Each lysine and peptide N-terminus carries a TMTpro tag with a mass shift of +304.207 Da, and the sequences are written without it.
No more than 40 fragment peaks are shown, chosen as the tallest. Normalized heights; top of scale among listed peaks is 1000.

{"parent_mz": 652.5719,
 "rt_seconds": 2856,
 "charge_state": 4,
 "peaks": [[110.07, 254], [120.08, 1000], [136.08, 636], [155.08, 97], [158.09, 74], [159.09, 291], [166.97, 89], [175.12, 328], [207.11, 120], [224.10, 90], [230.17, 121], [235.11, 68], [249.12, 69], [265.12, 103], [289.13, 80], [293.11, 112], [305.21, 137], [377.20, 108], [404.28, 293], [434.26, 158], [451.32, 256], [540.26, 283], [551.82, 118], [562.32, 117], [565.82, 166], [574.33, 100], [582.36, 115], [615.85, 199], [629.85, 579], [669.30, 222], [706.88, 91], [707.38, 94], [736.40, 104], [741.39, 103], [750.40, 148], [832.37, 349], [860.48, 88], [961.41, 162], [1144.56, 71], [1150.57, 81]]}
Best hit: EQPPRFAQPGSFEYEYAMR
P(correct): 99%
Could also be: -
Mass error: +1.4 ppm
Matched intensity: 70%
Bond coverage: 12 of 18
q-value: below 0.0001
Precursor neutral mass: 2606.258 Da
Matched peaks: 120.08: immonium F | 136.08: immonium Y | 155.08: int. PG | 158.09: y1-NH3 | 175.12: y1 | 207.11: int. SF-CO | 235.11: int. SF | 265.12: int. EY-CO | 289.13: y2-NH3 | 293.11: int. EY | 305.21: tag ion | 377.20: y3 | 434.26: b1 | 540.26: y4 | 562.32: b2 | 565.82: b7++ | 629.85: b8++ | 669.30: y5 | 706.88: b10++ | 707.38: b10++ isotope | 741.39: b11-H2O++ | 750.40: b11++ | 832.37: y6 | 961.41: y7

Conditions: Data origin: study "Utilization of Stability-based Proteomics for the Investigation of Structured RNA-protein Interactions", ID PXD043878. The biological material was derived from Homo sapiens. Sample conditions: strain: LNCaP; material: nuclear lysate. Peptides were generated by digestion with trypsin. Measured on Orbitrap Exploris 480 (HCD).